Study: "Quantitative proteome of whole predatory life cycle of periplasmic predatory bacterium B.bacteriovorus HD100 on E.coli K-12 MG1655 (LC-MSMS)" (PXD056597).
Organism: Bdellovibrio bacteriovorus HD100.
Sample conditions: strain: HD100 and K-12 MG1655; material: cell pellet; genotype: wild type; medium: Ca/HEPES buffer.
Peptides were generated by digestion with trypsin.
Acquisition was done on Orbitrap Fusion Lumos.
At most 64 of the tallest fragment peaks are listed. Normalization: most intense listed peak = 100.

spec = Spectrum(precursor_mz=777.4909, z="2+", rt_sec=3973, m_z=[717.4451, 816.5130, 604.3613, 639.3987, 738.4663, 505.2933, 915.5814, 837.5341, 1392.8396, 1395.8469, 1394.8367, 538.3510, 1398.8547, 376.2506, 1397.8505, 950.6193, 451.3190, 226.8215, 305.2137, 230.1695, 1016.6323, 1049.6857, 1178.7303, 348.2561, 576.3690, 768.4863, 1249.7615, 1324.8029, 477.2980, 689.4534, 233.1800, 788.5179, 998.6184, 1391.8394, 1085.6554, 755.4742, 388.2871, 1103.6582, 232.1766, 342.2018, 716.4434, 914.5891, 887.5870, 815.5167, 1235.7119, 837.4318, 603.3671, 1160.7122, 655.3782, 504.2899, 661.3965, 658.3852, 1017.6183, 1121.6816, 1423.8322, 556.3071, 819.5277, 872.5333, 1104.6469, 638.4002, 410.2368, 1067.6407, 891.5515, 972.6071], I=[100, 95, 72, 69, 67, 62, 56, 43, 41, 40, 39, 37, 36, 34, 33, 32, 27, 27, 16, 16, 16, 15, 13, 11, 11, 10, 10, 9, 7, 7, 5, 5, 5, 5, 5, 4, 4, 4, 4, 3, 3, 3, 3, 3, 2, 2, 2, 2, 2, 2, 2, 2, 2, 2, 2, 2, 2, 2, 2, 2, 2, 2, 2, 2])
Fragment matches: 305.2137 (whole tag), 342.2018 (int(EVL)), 348.2561 (a1), 376.2506 (b1), 451.3190 (y1), 477.2980 (a2), 505.2933 (b2), 538.3510 (y2), 576.3690 (a3), 604.3613 (b3), 639.3987 (y3), 689.4534 (a4), 717.4451 (b4), 738.4663 (y4), 768.4863 (precursor-H2O++), 788.5179 (a5), 816.5130 (b5), 819.5277 (y5-H2O), 837.5341 (y5), 887.5870 (a6), 915.5814 (b6), 950.6193 (y6), 998.6184 (b7-H2O), 1016.6323 (b7), 1049.6857 (y7), 1085.6554 (b8-H2O), 1103.6582 (b8), 1160.7122 (y8-H2O), 1178.7303 (y8)
Proposed peptide: [TMTpro]-AEVLVVTSK[TMTpro]
P(correct): 99%
Mods: a TMTpro tag on the N-terminus and a TMTpro tag on K9; Calculated monoisotopic mass: 1552.9685 Da; Precursor mass error: -0.8 ppm; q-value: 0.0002; Precursor neutral mass: 1552.967 Da; Order not fixed by the main ion series: none